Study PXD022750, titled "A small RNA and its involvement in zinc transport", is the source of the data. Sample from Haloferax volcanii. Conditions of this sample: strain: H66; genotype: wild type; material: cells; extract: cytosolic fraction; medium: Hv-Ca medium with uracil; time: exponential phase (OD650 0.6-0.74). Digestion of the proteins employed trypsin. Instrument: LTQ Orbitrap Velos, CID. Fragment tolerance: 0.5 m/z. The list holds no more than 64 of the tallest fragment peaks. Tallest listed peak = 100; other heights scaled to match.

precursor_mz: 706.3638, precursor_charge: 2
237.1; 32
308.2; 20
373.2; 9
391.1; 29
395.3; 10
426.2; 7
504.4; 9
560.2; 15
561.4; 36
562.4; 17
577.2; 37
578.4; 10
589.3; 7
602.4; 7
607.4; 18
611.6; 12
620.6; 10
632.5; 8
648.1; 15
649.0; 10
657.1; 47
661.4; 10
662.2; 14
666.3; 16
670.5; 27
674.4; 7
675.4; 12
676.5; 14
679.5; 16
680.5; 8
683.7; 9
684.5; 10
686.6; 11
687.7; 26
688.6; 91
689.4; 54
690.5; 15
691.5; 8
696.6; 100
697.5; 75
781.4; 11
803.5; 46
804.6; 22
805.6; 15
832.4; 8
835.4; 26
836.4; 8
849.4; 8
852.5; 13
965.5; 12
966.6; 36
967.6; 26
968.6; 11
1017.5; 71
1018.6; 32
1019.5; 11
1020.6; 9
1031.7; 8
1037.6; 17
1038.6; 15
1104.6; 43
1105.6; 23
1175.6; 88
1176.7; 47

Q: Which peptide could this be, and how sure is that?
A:
1) VHASPDEVPVYAK - secure, 99%

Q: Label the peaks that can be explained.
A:
* 1175.6 = y11
* 1017.5 = y9
* 1176.7 = y11 iso1
* 657.1 = y12++
* 1104.6 = y10
* 577.2 = y5
* 237.1 = b2
* 1018.6 = y9 iso1
* 835.4 = b8
* 1105.6 = y10 iso1
* 308.2 = b3
* 607.4 = b6
* 676.5 = y6
* 395.3 = b4
* 578.4 = y5 iso1
* 1031.7 = b10
* 836.4 = b8 iso1
* 589.3 = b6-H2O

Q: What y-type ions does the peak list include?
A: y5, y6, y9, y10, y11 and y12.

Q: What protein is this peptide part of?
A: PLP-dependent cysteine synthase family protein (JK351_01670, A0A8T5BXA9), residues 23 to 35; number of other genes with the same peptide: 1.